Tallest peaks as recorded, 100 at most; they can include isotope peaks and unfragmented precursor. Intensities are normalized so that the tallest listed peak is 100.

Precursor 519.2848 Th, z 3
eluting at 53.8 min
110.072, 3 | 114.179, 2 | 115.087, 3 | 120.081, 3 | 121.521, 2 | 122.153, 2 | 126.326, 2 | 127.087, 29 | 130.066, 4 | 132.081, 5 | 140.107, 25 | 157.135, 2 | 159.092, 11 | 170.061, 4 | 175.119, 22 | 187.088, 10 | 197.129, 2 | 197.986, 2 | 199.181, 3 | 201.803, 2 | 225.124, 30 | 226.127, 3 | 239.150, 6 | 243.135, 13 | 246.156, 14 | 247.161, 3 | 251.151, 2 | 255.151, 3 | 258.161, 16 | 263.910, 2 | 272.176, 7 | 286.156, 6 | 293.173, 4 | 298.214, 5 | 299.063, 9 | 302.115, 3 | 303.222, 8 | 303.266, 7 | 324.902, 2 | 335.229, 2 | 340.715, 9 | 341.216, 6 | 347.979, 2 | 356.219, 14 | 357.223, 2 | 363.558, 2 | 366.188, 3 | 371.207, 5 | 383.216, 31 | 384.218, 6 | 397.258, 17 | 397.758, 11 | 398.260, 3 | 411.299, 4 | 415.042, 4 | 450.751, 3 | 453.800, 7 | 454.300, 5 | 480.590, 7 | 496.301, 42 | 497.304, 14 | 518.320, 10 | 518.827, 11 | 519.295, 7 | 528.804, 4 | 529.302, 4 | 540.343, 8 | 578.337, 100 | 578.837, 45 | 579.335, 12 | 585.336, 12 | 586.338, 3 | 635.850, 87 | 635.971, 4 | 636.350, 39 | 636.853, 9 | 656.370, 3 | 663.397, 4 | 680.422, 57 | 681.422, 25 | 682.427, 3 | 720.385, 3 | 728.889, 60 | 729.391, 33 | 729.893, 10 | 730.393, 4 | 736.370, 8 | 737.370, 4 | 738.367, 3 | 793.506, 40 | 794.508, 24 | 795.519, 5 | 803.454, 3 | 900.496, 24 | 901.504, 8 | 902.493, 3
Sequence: VWDVRPFAPK(prop)ER, probability 70%
Interpreted peaks: 120.081 imm. F, 159.092 imm. W, 175.119 y1, 258.161 a2, 286.156 b2, 293.173 y4 2+, 302.115 internal WD, 371.207 internal DVR, 450.751 y7 2+, 528.804 y8 2+, 529.302 y8 2+ M+1, 578.337 y9 2+, 578.837 y9 2+ M+1, 579.335 y9 2+ M+2, 585.336 y4, 586.338 y4 M+1, 635.850 y10 2+, 636.350 y10 2+ M+1, 636.853 y10 2+ M+2, 656.370 y5, 728.889 y11 2+, 729.391 y11 2+ M+1, 729.893 y11 2+ M+2, 730.393 y11 2+ M+3, 900.496 y7, 901.504 y7 M+1

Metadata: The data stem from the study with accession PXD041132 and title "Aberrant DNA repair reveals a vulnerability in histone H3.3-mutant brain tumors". Species sampled: Homo sapiens. The sample: strain: U2OS; material: cells (histone gel bands from total extract). The digesting enzyme was trypsin. The instrument in this experiment was Q Exactive HF; ions were fragmented by HCD.